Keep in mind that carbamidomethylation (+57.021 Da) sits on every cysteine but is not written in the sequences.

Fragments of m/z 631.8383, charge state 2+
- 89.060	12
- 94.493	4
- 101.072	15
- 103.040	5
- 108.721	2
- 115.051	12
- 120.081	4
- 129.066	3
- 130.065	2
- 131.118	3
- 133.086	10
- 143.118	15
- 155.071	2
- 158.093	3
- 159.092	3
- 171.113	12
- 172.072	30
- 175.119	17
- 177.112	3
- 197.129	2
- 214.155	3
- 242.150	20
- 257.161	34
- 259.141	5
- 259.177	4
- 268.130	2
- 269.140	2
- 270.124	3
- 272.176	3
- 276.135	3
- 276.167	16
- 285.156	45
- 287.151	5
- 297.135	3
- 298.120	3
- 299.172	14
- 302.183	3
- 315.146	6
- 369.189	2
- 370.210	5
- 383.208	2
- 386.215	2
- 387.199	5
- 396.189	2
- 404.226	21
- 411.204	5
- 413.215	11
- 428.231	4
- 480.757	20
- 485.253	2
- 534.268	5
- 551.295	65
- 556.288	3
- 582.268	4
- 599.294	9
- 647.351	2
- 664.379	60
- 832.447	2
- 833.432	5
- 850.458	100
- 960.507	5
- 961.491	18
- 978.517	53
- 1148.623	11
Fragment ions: 850.458 [y6], 551.295 [y4], 664.379 [y5], 978.517 [y7], 285.156 [b3], 257.161 [a3], 172.072 [b2], 404.226 [y3], 480.757 [y7-H2O++], 242.150 [internal LQ], 961.491 [y7-NH3], 175.119 [y1], 276.167 [y2], 143.118 [internal GL-CO], 101.072 [imm. Q], 299.172 [internal GLQ], 171.113 [internal GL], 115.051 [b1], 1148.623 [y9], 413.215 [b4], 599.294 [b5], 315.146 [internal QW], 287.151 [internal QW-CO], 534.268 [y4-NH3], 960.507 [y7-H2O], 259.141 [y2-NH3], 387.199 [y3-NH3], 833.432 [y6-NH3], 120.081 [imm. F], 582.268 [b5-NH3], 428.231 [internal LQW], 276.135 [internal FQ], 214.155 [internal LQ-CO], 158.093 [y1-NH3], 159.092 [imm. W], 647.351 [y5-NH3], 386.215 [y3-H2O], 396.189 [b4-NH3], 485.253 [internal GLQW], 832.447 [y6-H2O]
Top hit: [Carbamyl]-AGLQWLFQTR
Probability correct: 85%
Modifications: carbamylation on the N-terminus
Molecular formula: C58H87N17O15
Explained intensity: 89%
Cleavages seen: 9 of 9
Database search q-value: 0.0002
Source protein: Soluble hydrogenase, small subunit (NITINOP_2642, A0A0S4KWQ8)
Location: 43-52
Precursor neutral mass: 1261.662 Da
Order not shown by the fragments: none

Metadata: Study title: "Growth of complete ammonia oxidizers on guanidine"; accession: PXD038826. Source organism: Candidatus Nitrospira inopinata. Protease for the digest: trypsin. Acquisition: HCD on Q Exactive HF.